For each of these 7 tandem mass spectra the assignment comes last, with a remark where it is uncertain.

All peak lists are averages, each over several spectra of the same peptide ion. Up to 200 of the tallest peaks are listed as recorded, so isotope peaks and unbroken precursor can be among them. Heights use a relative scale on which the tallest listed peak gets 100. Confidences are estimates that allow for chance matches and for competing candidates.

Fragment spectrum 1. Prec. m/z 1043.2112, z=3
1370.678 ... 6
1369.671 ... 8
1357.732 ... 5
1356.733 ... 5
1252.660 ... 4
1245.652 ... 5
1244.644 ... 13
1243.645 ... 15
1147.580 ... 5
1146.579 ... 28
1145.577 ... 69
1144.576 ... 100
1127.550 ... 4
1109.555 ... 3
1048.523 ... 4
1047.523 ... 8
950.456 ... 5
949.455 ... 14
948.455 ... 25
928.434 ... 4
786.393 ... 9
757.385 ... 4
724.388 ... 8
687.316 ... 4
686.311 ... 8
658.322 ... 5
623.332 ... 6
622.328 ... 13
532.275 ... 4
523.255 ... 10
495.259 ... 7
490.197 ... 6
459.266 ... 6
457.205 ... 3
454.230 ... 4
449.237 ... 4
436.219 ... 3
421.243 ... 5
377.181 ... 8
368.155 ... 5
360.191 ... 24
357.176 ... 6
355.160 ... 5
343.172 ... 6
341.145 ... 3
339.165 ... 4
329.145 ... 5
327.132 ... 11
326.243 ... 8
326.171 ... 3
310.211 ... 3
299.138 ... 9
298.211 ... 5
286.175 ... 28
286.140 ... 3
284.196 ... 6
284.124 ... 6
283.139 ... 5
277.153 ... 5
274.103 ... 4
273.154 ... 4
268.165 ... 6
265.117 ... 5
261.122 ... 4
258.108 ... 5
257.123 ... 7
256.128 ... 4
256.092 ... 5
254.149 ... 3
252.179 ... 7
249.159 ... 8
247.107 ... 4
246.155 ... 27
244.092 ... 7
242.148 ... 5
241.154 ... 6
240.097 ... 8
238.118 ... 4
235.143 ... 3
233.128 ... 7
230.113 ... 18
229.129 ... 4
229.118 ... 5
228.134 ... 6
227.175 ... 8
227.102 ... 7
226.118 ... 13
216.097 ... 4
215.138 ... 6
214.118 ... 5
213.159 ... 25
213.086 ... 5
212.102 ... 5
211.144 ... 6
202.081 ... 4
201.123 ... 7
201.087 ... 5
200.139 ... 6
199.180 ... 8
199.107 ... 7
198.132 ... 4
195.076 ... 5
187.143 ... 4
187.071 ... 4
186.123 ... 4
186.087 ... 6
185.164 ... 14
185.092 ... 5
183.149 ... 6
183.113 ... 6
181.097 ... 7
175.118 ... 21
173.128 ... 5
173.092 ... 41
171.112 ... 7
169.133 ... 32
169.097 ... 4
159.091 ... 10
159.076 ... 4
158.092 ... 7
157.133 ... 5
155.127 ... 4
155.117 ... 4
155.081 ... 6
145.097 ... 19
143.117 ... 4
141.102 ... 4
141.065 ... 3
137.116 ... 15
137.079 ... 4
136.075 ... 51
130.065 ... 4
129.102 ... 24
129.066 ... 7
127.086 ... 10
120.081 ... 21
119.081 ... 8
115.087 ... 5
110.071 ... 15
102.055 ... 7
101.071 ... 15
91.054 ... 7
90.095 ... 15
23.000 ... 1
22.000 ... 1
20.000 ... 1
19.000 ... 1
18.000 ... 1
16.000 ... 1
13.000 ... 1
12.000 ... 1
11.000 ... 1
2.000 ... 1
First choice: TALYTK[Label:13C(6)15N(2)]AEQQLDKDSAIVPVYYYVNAR, probability 0.90
Protein match: Periplasmic oligopeptide-binding protein OppA (oppA, P23843)
Residues: 489-515
Residues whose order the peaks leave open: T1-A2, T5-A16, V24-N25
Peak labels: Imm-Q at 101.071 | Imm-E at 102.055 | Imm-Y at 136.075 | Imm-Y isotope at 137.079 | a2 at 145.097 | b2-H2O at 155.081 | y1-NH3 at 158.092 | b2 at 173.092 | y1 at 175.118 | y2-NH3 at 229.129 | y2 at 246.155 | internal-DSA-H2O at 256.092 | b3-H2O at 268.165 | internal-DSA at 274.103 | internal-AIV at 284.196 | b3 at 286.175 | internal-IVP at 310.211 | internal-AEQ at 329.145 | y3-NH3 at 343.172 | internal-QLD at 357.176 | internal-PVY at 360.191 | internal-YVN at 377.181 | a4 at 421.243 | b4 at 449.237 | internal-AEQQ at 457.205 | y4 at 459.266 | internal-YYY at 490.197 | internal-PVYY at 523.255 | b5-H2O at 532.275 | y5 at 622.328 | y5 isotope at 623.332 | internal-PVYYY at 686.311 | internal-PVYYY isotope at 687.316 | y7 at 948.455 | y7 isotope at 949.455 | y7 2nd isotope at 950.456 | y8 at 1047.523 | y8 isotope at 1048.523 | y9-NH3 at 1127.550 | y9 at 1144.576 | y9 isotope at 1145.577 | y9 2nd isotope at 1146.579 | y9 3rd isotope at 1147.580 | y10 at 1243.645 | y10 isotope at 1244.644 | y10 2nd isotope at 1245.652 | y11 at 1356.733 | y11 isotope at 1357.732

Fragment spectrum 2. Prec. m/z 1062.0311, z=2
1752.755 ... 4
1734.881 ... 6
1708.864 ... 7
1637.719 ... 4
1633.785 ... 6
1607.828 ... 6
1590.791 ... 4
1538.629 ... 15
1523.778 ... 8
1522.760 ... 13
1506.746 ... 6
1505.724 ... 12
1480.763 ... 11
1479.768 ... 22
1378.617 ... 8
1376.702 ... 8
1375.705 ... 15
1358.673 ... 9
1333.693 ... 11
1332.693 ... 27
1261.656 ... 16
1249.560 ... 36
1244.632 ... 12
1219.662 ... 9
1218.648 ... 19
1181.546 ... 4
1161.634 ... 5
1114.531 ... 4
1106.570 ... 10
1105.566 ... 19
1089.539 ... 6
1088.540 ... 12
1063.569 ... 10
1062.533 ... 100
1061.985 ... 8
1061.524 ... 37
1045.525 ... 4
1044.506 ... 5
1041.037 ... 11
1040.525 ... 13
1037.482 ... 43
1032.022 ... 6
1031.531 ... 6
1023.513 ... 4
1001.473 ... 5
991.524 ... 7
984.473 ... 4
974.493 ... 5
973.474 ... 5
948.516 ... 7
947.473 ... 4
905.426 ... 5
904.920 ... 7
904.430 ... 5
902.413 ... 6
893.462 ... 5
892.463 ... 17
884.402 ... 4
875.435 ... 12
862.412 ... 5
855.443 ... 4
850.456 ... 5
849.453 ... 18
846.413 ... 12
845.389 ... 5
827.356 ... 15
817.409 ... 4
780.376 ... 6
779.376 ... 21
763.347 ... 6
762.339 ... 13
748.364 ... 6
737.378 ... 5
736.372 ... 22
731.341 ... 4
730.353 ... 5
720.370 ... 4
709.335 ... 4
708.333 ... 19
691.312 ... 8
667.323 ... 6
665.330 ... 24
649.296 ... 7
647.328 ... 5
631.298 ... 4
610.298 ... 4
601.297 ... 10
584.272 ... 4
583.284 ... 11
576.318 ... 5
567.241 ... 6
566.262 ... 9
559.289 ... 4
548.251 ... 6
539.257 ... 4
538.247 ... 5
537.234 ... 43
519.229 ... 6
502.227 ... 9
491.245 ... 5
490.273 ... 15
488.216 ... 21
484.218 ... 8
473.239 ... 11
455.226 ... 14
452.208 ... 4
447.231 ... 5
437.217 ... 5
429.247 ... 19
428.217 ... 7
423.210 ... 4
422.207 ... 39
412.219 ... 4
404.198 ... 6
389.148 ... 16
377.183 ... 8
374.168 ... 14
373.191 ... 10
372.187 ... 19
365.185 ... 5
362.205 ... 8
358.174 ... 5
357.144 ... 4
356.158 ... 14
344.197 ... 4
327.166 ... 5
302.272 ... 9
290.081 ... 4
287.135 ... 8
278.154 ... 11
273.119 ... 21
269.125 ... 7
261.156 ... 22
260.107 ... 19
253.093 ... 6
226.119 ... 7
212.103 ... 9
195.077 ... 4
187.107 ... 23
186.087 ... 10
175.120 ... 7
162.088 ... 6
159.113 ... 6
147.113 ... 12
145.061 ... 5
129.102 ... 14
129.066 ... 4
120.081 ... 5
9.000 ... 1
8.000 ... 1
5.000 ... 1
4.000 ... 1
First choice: VS[Carbamyl]GQTQFNGVNVLAKDGSMK, probability 0.99
Residues whose order the peaks leave open: V1-S2, V10-N11
Peak labels: Imm-F at 120.081 | y1-H2O at 129.102 | y1 at 147.113 | b2-H2O at 212.103 | b3-H2O at 269.125 | y2 at 278.154 | b3 at 287.135 | internal-QTQ at 358.174 | y3 at 365.185 | internal-AKDG at 372.187 | internal-AKDG isotope at 373.191 | internal-TQF at 377.183 | y4-H2O at 404.198 | y4 at 422.207 | y4 isotope at 423.210 | y5-H2O at 519.229 | y5 at 537.234 | y5 isotope at 538.247 | y6-H2O at 647.328 | y6 at 665.330 | y7 at 736.372 | y7 isotope at 737.378 | y16-NH3++ at 846.413 | y8 at 849.453 | y8 isotope at 850.456 | y18++ at 947.473 | y9 at 948.516 | y10-NH3 at 1045.525 | y11 at 1161.634 | y12 at 1218.648 | y12 isotope at 1219.662 | y13 at 1332.693 | y13 isotope at 1333.693 | y14 at 1479.768 | y14 isotope at 1480.763 | y15-NH3 at 1590.791 | y15 at 1607.828 | y16 at 1708.864

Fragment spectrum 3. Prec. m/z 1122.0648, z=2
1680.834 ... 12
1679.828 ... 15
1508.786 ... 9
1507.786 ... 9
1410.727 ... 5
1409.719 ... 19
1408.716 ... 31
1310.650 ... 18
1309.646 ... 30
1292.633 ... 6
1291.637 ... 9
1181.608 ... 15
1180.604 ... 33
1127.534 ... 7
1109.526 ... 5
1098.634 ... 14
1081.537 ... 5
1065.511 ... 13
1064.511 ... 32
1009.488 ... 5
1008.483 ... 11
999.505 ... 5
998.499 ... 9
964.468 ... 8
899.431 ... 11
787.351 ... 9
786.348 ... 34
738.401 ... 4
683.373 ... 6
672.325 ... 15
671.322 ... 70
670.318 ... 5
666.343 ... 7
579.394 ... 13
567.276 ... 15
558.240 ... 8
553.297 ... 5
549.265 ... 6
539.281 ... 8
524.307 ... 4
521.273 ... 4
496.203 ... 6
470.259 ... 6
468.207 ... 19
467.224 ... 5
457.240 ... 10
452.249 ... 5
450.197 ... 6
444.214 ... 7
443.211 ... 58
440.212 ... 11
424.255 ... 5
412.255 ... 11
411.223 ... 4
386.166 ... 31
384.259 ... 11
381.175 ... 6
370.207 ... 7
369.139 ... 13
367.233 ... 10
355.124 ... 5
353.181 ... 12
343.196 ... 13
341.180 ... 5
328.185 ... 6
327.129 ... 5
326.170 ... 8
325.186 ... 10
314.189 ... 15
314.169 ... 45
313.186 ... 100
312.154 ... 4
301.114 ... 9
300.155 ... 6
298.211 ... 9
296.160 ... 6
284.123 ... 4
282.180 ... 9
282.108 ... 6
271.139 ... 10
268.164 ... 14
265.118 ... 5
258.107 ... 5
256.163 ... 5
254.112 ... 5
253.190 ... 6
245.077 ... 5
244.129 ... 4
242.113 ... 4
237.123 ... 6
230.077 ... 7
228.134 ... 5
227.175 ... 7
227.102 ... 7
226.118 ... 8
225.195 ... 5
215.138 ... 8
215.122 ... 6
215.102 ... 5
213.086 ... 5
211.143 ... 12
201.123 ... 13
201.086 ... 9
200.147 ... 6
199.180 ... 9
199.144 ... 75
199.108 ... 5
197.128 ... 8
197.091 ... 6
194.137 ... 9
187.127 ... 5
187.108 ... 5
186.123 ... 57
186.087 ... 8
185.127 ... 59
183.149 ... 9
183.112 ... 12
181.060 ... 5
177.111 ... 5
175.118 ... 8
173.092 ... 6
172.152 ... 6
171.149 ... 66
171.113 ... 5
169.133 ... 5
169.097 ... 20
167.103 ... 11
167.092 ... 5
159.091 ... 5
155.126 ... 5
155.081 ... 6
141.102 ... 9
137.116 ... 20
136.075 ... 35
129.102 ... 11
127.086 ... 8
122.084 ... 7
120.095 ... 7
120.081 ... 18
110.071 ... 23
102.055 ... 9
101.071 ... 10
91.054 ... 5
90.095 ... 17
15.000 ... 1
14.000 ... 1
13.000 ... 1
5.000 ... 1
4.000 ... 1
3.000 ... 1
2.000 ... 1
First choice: VVNVGDVVEVM[Carbamidomethyl]VLDIDEER[Carbamidomethyl], probability 0.50; another sequence or form, probability 0.50
Peak labels: Imm-E at 102.055 | a2 at 171.149 | a2 isotope at 172.152 | b2 at 199.144 | b2 isotope at 200.147 | y1-NH3 at 215.122 | internal-NVG at 271.139 | b3-NH3 at 296.160 | b3 at 313.186 | internal-DVV at 314.169 | b3 isotope at 314.189 | internal-VVE at 328.185 | internal-VNVG at 370.207 | a4 at 384.259 | internal-NVGD at 386.166 | b4 at 412.255 | internal-DVVE at 443.211 | internal-DVVE isotope at 444.214 | b5-NH3 at 452.249 | b6-NH3 at 567.276 | b7-NH3 at 666.343 | b7 at 683.373 | b11-H2O at 1180.604 | b11-H2O isotope at 1181.608 | b14-H2O at 1507.786 | b14-NH3 at 1508.786

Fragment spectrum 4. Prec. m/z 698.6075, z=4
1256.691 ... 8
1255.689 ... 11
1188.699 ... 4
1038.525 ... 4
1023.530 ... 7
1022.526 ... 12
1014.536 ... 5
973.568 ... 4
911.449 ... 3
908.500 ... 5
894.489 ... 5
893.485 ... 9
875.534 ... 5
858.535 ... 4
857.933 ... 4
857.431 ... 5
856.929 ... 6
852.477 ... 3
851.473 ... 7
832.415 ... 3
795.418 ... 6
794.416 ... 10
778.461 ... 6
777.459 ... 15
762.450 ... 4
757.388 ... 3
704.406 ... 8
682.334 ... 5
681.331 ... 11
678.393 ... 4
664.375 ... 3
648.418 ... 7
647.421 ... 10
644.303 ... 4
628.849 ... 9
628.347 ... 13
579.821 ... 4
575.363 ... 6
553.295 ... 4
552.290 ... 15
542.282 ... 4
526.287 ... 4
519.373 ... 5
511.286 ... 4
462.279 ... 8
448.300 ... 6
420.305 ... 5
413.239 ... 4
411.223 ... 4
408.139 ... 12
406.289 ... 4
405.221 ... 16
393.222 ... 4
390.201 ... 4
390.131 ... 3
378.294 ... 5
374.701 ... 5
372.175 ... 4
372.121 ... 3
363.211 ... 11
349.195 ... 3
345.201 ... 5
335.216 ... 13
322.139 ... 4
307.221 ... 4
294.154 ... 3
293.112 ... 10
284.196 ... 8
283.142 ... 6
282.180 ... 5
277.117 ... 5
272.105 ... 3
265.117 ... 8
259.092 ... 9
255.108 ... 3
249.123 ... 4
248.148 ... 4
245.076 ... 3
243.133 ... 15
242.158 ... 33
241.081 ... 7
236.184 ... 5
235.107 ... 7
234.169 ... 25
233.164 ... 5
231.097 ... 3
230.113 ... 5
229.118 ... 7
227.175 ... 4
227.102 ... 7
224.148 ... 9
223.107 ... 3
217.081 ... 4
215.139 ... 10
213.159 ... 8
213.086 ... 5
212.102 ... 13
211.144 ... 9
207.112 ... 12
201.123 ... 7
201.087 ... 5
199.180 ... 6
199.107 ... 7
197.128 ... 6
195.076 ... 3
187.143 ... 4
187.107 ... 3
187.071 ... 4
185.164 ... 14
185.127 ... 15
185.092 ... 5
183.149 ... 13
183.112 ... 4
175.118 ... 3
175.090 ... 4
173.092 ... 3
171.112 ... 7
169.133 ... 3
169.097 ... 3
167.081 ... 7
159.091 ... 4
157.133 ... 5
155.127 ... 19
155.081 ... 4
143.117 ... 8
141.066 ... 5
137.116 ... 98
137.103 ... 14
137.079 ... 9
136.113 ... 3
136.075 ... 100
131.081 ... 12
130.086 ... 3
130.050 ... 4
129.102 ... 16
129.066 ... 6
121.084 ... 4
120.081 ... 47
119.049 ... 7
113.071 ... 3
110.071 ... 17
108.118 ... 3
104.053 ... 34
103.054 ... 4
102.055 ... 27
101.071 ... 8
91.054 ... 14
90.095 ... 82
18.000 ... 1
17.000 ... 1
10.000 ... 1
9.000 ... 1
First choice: VK[Label:13C(6)15N(2)]GLIEEMASAYEDPKEVIEFYSK[Label:13C(6)15N(2)], probability 0.99
Protein match: Trigger factor (tig, P0A850)
Residues: 367-390
Residues whose order the peaks leave open: V1-K2, G3-L4, A9-K16
Peak labels: Imm-E at 102.055 | Imm-M at 104.053 | y2-NH3++ at 113.071 | Imm-F at 120.081 | Imm-F isotope at 121.084 | Imm-Y at 136.075 | Imm-Y isotope at 137.079 | y1-H2O at 137.116 | y1 at 155.127 | internal-ASA-H2O at 212.102 | y2-H2O at 224.148 | internal-ASA at 230.113 | b2 at 236.184 | y2 at 242.158 | internal-GLI at 284.196 | internal-K[Label:13C(6)15N(2)]GL at 307.221 | internal-SAY at 322.139 | internal-EEM-H2O at 372.121 | internal-IEE at 372.175 | a4 at 378.294 | internal-EEM at 390.131 | internal-IEF at 390.201 | y3 at 405.221 | b4 at 406.289 | internal-YED at 408.139 | internal-GLIE at 413.239 | internal-K[Label:13C(6)15N(2)]GLI at 420.305 | b5 at 519.373 | y4 at 552.290 | y4 isotope at 553.295 | y5 at 681.331 | y5 isotope at 682.334 | b7 at 777.459 | b7 isotope at 778.461 | y6 at 794.416 | y6 isotope at 795.418 | y7 at 893.485 | y7 isotope at 894.489 | b8 at 908.500 | y8 at 1022.526 | y8 isotope at 1023.530

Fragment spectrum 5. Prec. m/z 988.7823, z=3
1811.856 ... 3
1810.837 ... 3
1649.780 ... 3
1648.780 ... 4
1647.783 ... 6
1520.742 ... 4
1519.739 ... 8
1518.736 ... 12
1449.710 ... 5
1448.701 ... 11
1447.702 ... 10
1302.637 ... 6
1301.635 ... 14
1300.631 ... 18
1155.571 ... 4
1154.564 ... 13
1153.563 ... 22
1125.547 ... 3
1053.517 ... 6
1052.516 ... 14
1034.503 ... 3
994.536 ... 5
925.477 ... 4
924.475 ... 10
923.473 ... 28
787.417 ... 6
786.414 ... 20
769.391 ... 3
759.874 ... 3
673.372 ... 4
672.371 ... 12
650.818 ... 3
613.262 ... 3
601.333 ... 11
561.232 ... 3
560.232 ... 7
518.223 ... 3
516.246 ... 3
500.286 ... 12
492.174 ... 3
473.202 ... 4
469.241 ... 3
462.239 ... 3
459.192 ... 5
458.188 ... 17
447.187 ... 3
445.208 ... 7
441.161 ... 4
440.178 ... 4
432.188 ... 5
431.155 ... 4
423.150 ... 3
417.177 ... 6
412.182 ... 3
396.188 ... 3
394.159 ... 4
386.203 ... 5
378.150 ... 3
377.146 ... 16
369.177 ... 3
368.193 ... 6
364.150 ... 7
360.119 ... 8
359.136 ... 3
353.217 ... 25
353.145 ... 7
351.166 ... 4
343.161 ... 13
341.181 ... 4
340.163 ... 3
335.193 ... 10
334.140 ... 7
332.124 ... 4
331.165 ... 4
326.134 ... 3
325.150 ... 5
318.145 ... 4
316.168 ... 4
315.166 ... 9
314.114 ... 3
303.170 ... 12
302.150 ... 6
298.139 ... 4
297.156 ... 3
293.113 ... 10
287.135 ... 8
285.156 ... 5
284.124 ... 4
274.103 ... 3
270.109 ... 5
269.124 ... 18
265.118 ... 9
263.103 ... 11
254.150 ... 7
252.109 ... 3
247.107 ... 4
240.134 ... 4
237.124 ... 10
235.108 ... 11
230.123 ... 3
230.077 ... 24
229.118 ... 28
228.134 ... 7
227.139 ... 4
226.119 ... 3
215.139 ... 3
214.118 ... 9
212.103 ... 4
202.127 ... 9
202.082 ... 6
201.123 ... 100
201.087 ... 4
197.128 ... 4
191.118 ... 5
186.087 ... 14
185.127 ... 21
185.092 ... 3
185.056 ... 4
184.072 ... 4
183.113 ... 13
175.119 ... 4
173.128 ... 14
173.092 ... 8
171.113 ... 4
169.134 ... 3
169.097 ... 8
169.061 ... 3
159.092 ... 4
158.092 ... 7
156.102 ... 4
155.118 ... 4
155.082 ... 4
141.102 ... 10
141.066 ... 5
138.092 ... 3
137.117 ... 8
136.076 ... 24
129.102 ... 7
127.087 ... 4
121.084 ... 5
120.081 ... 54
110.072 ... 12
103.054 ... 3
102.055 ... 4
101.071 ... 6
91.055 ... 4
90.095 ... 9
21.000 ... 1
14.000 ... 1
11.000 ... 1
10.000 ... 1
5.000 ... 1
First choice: DLNDFATVN[Deamidated]ATYEAFFTEHN[Deamidated]ATFPAR, probability 0.40; DLNDFATVN[Deamidated]ATYEAFFTEHNATFPAR[Deamidated], probability 0.10; DLNDFATVNATYEAFFTEHN[Deamidated]ATFPAR[Deamidated], probability 0.10; another sequence or form, probability 0.40
Peak labels, assuming the first: Imm-E at 102.055 | Imm-H at 110.072 | Imm-F at 120.081 | Imm-F isotope at 121.084 | Imm-Y at 136.076 | y1-NH3 at 158.092 | y1 at 175.119 | a2 at 201.123 | a2 isotope at 202.127 | b2 at 229.118 | b2 isotope at 230.123 | y4-NH3++ at 237.124 | a3 at 315.166 | internal-FPA at 316.168 | b3-H2O at 325.150 | b3-NH3 at 326.134 | internal-DFA at 334.140 | b3 at 343.161 | internal-YEA at 364.150 | internal-NDF at 377.146 | internal-NDF isotope at 378.150 | internal-TYE at 394.159 | internal-FFT at 396.188 | b4-H2O at 440.178 | b4-NH3 at 441.161 | b4 at 458.188 | b4 isotope at 459.192

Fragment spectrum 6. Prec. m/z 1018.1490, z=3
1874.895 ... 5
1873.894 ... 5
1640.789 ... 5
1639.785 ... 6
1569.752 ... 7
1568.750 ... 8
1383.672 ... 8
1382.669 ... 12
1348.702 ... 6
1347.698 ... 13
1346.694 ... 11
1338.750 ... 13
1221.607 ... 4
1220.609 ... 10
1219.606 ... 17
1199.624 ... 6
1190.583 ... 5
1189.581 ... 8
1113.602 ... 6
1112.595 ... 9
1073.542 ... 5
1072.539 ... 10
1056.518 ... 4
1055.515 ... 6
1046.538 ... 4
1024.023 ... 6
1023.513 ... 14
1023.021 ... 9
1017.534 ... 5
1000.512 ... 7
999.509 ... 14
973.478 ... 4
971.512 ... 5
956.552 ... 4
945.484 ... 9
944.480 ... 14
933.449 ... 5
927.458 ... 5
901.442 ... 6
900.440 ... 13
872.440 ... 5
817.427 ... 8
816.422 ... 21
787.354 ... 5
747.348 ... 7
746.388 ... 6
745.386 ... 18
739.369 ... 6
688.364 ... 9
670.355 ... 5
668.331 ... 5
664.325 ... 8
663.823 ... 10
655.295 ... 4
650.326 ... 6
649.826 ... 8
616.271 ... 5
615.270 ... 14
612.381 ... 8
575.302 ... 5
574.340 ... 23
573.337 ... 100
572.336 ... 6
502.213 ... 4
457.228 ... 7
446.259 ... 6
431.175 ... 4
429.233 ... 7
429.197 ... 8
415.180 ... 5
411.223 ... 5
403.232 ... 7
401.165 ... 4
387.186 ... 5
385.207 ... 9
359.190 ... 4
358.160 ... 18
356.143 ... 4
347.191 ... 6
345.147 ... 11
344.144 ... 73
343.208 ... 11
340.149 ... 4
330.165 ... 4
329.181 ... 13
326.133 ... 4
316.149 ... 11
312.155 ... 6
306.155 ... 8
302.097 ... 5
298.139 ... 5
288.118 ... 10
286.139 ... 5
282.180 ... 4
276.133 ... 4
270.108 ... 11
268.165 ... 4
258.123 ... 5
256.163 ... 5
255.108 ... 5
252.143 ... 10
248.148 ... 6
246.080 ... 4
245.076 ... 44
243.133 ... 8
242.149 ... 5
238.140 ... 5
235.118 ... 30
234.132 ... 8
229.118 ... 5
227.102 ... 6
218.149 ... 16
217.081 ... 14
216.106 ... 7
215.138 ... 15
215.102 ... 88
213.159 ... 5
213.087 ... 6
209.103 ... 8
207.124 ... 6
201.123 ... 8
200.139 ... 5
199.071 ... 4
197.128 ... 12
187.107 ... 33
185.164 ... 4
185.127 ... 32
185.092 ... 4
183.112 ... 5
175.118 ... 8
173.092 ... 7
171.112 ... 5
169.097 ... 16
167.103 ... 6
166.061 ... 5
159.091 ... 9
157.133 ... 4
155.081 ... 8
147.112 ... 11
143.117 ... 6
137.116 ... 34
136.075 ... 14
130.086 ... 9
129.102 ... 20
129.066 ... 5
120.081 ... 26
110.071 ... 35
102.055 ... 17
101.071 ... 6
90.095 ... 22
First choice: VDEIATDVDK[Deamidated]TPHAWYFQQAGN[Deamidated]GIFAR[Deamidated], probability 0.40; VDEIATDVDK[Deamidated]TPHAWYFQ[Deamidated]QAGNGIFAR[Deamidated], probability 0.10; VDEIATDVDK[Deamidated]TPHAWYFQQ[Deamidated]AGNGIFAR[Deamidated], probability 0.10; another sequence or form, probability 0.40
Peak labels, assuming the first: Imm-Q at 101.071 | Imm-E at 102.055 | Imm-H at 110.071 | Imm-F at 120.081 | Imm-Y at 136.075 | Imm-W at 159.091 | a2 at 187.107 | b2 at 215.102 | b2 isotope at 216.106 | internal-ATD-H2O at 270.108 | internal-N[Deamidated]GI at 286.139 | internal-ATD at 288.118 | internal-PHA at 306.155 | a3 at 316.149 | b3-H2O at 326.133 | internal-DEI-H2O at 340.149 | b3 at 344.144 | b3 isotope at 345.147 | internal-DEI at 358.160 | internal-ATDV at 387.186 | internal-DEIA at 429.197 | a4 at 429.233 | internal-TDVD at 431.175 | b4 at 457.228 | internal-PHAWY at 655.295 | b14++ at 747.348

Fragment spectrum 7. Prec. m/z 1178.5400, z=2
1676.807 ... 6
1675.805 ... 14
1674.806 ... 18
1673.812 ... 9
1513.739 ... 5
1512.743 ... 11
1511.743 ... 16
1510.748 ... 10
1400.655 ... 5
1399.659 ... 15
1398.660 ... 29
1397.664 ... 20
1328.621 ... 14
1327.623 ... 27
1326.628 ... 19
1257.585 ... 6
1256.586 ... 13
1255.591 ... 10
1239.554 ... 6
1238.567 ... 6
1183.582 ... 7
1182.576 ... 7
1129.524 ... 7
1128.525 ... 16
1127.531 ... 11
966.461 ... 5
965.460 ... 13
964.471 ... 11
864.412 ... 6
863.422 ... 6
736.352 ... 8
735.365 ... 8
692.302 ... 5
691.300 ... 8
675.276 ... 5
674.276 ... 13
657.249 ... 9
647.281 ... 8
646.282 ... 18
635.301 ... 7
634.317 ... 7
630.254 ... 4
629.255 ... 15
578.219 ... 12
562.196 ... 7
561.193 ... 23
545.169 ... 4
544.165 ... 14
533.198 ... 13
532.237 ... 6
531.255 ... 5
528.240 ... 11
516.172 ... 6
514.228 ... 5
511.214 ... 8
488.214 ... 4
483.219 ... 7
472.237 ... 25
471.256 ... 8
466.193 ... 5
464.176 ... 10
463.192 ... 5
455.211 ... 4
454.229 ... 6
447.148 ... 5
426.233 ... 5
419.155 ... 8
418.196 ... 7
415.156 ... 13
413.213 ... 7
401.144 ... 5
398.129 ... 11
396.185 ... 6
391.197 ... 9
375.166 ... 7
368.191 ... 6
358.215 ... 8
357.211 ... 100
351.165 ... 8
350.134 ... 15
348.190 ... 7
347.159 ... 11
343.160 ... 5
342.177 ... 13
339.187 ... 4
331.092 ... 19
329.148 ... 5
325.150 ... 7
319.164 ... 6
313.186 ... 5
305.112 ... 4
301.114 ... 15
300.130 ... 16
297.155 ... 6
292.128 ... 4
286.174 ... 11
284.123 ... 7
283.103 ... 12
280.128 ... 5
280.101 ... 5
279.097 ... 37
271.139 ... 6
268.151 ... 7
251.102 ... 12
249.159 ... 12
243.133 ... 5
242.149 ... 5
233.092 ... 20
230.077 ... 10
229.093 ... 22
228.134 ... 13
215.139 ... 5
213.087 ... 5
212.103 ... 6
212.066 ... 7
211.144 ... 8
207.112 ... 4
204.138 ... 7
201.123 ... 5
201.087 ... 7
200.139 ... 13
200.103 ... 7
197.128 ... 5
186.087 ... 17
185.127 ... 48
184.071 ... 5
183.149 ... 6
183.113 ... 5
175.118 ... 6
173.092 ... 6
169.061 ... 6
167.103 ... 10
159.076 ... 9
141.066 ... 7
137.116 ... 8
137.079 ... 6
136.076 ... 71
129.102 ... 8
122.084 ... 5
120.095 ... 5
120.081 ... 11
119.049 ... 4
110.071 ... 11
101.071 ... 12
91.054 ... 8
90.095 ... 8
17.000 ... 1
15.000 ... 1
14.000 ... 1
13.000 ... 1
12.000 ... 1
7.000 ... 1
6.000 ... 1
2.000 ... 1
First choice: YDANNIYLAAQ[Deamidated]YTQTYNATR[Deamidated], probability 0.65; YDANNIYLAAQYTQ[Deamidated]TYNATR[Deamidated], probability 0.10; YDANNIYLAAQYTQTYN[Deamidated]ATR[Deamidated], probability 0.05; another sequence or form, probability 0.20
Protein match: Outer membrane porin C (ompC, P06996)
Residues: 248-267
Peak labels, assuming the first: Imm-Q at 101.071 | Imm-Y at 136.076 | Imm-Y isotope at 137.079 | y1-NH3 at 159.076 | a2 at 251.102 | b2 at 279.097 | b2 isotope at 280.101 | y3 at 348.190 | b3 at 350.134 | b4-NH3 at 447.148 | b4 at 464.176 | b5-NH3 at 561.193 | b5-NH3 isotope at 562.196 | b5 at 578.219 | b6-NH3 at 674.276 | b6-NH3 isotope at 675.276 | b6 at 691.300 | b6 isotope at 692.302 | b11 at 1238.567 | b11 isotope at 1239.554

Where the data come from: Derived from Escherichia coli. MS/MS fragmentation: HCD.